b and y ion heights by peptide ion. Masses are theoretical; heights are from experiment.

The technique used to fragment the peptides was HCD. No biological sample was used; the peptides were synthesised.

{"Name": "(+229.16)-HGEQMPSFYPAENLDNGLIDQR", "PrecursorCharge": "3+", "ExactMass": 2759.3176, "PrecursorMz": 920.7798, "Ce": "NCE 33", "moz": [175.119,303.178,341.180,367.229,406.700,418.204,455.226,498.742,531.289,553.293,572.276,644.373,653.808,681.352,701.394,727.865,809.397,812.392,815.437,930.464,996.477,1043.548,1115.526,1143.545,1157.591,1286.634,1306.609,1357.671,1454.723], "abundance": [21,95,57,11,37,22,14,22,14,15,7,4,8,43,16,14,11,100,33,32,14,9,13,31,18,8,28,9,34], "ann": ["y(1)","y(2)","b(4)²⁺","b(1)","b(5)²⁺","y(3)","b(6)²⁺","b(7)²⁺","y(4)","b(3)","b(8)²⁺","y(5)","b(9)²⁺","b(4)","y(6)","y(13)²⁺","y(14)²⁺","b(5)","y(7)","y(8)","b(7)","y(9)","b(18)²⁺","b(8)","y(10)","y(11)","b(9)","y(12)","y(13)"]}

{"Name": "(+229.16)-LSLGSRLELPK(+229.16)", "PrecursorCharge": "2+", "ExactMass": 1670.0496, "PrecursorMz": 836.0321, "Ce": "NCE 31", "moz": [343.254,376.276,430.286,473.328,543.370,564.851,586.413,599.871,600.392,621.393,648.398,664.909,715.455,828.539,843.525,956.609,1085.652,1128.694,1198.736,1241.778,1295.788,1328.810], "abundance": [27,21,13,100,10,6,59,15,8,8,16,10,8,26,15,4,70,17,77,9,5,32], "ann": ["b(1)","y(1)","b(2)","y(2)","b(3)","y(8)²⁺","y(3)","b(9)²⁺","b(4)","y(9)²⁺","b(10)²⁺","y(10)²⁺","y(4)","y(5)","b(6)","b(7)","b(8)","y(8)","b(9)","y(9)","b(10)","y(10)"]}

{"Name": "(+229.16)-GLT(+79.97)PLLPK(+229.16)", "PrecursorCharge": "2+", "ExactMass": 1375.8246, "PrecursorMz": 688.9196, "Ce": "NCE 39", "moz": [287.192,376.276,400.276,473.328,581.290,586.413,699.497,791.427,796.549,904.511], "abundance": [14,13,13,100,2,14,2,2,31,2], "ann": ["b(1)","y(1)","b(2)","y(2)","b(3)","y(3)","y(4)","b(5)","y(5)","b(6)"]}

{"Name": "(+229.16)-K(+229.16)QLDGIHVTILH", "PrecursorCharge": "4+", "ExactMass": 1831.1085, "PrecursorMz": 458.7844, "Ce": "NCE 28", "moz": [156.077,269.161,294.218,360.214,417.592,445.266,450.615,472.302,483.293,484.298,500.813,521.992,557.355,559.687,582.361,625.885], "abundance": [100,10,8,12,27,10,8,30,15,27,20,5,50,12,10,10], "ann": ["y(1)","y(2)","b(1)²⁺","y(6)²⁺","b(7)³⁺","y(8)²⁺","b(8)³⁺","b(4)²⁺","y(4)","b(9)³⁺","b(5)²⁺","b(10)³⁺","b(6)²⁺","b(11)³⁺","y(5)","b(7)²⁺"]}

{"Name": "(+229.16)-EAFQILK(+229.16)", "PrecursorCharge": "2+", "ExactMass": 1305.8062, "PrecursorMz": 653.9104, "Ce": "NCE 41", "moz": [359.213,376.276,430.250,489.360,577.318,602.444,705.377,730.502,818.461,877.571,931.545,948.608], "abundance": [66,60,55,50,47,28,100,14,39,15,17,15], "ann": ["b(1)","y(1)","b(2)","y(2)","b(3)","y(3)","b(4)","y(4)","b(5)","y(5)","b(6)","y(6)"]}